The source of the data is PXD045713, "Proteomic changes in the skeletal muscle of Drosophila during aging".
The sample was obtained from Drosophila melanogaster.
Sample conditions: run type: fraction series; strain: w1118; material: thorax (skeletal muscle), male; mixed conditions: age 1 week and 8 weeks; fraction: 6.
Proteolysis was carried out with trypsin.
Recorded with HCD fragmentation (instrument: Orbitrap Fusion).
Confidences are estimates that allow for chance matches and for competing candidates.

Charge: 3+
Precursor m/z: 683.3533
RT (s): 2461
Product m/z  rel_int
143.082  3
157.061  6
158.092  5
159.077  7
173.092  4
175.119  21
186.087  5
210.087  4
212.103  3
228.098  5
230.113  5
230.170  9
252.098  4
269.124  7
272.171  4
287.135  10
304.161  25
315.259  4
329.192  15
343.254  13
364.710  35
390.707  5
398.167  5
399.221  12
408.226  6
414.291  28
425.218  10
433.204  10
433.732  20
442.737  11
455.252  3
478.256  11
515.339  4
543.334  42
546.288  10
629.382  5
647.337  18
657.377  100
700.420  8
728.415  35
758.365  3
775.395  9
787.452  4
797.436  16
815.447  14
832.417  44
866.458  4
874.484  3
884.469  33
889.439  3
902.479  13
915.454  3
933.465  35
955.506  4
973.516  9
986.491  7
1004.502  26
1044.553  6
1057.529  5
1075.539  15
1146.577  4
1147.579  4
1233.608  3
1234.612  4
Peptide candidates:
  [TMT6plex]-LAENASSAAATGQTLEER	0.99
Modified residues: a TMT 6/10/11-plex tag on the N-terminus
Calculated monoisotopic mass: 2047.0385 Da
Matched intensity: 79%
Backbone bonds with an ion: 17 of 17
Protein: LD40224p (Grx3, Q9VJZ6)
Protein positions: 104-121
Organism: Drosophila melanogaster
Peak labels:
* 175.12 = y1
* 304.16 = y2
* 433.20 = y3
* 546.29 = y4
* 647.34 = y5
* 775.40 = y6
* 832.42 = y7
* 933.47 = y8
* 1004.50 = y9
* 1075.54 = y10
* 1146.58 = y11
* 1233.61 = y12
* 343.25 = b1
* 414.29 = b2
* 543.33 = b3
* 657.38 = b4
* 728.42 = b5
* 815.45 = b6
* 902.48 = b7
* 973.52 = b8
* 1044.55 = b9
* 158.09 = y1-NH3
* 287.14 = y2-NH3
* 758.37 = y6-NH3
* 915.45 = y8-H2O
* 986.49 = y9-H2O
* 1057.53 = y10-H2O
* 797.44 = b6-H2O
* 884.47 = b7-H2O
* 955.51 = b8-H2O
* 315.26 = a1
* 515.34 = a3
* 629.38 = a4
* 700.42 = a5
* 787.45 = a6
* 874.48 = a7
* 143.08 = internal AA
* 159.08 = internal AS
* 173.09 = internal AT
* 186.09 = internal NA
* 212.10 = internal QT-H2O
* 230.11 = internal QT
* 230.17 = tag ion
* 1147.58 = y11 iso1
* 1234.61 = y12 iso1